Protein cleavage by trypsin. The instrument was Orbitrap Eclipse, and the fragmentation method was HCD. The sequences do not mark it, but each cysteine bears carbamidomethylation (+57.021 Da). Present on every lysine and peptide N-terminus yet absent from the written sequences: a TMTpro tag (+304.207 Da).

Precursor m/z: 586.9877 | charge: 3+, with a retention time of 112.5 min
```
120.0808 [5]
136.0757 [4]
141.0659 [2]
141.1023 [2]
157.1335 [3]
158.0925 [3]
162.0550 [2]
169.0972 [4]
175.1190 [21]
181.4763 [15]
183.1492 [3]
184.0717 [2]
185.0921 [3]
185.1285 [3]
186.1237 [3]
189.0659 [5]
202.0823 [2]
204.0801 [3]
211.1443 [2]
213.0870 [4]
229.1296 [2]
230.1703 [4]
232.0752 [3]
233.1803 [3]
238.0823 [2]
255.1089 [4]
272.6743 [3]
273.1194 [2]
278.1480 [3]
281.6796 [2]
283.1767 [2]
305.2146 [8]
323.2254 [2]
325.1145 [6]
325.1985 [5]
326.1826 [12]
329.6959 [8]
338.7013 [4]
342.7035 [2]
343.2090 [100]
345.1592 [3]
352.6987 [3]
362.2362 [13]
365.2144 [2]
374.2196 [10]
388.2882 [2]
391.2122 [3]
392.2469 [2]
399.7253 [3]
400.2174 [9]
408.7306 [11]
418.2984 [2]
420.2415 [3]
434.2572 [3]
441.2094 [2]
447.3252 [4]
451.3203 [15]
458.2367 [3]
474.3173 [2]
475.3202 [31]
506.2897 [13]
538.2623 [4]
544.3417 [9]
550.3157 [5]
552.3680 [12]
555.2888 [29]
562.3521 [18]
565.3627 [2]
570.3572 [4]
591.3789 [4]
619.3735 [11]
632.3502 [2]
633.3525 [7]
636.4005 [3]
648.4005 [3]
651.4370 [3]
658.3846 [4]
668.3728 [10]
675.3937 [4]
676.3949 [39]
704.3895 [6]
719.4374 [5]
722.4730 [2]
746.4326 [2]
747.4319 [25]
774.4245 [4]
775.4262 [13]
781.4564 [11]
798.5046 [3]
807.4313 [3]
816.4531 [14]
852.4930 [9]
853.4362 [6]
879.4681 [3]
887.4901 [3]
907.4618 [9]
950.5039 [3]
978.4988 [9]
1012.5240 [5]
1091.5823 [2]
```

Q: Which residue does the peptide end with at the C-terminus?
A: Arginine, symbol R.

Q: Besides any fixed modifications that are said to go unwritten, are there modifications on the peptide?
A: No.

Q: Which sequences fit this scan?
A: {"GLSNACALLPDPAR": "high, 99%"}

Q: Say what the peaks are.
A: {"141.1023": "int. PA-CO", "157.1335": "int. AL-CO", "158.0925": "y1-NH3", "169.0972": "int. PA", "175.1190": "y1", "183.1492": "int. LP-CO", "184.0717": "int. SN-H2O", "185.0921": "int. PD-CO", "185.1285": "int. AL", "202.0823": "int. SN", "204.0801": "int. AC-CO", "211.1443": "int. LP", "213.0870": "int. PD", "229.1296": "y2-NH3", "232.0752": "int. AC", "255.1089": "int. SNA-H2O", "273.1194": "int. SNA", "278.1480": "y5^2", "305.2146": "cleaved tag", "325.1985": "y3-H2O", "326.1826": "y3-NH3", "343.2090": "y3", "345.1592": "int. CAL", "362.2362": "b1", "441.2094": "y4-NH3", "447.3252": "a2", "458.2367": "y4", "475.3202": "b2", "538.2623": "y5-NH3", "544.3417": "b3-H2O", "555.2888": "y5", "562.3521": "b3", "648.4005": "a4", "658.3846": "b4-H2O", "668.3728": "y6", "676.3949": "b4", "719.4374": "a5", "747.4319": "b5", "781.4564": "y7", "852.4930": "y8", "879.4681": "a6", "907.4618": "b6", "950.5039": "a7", "978.4988": "b7", "1012.5240": "y9", "1091.5823": "b8"}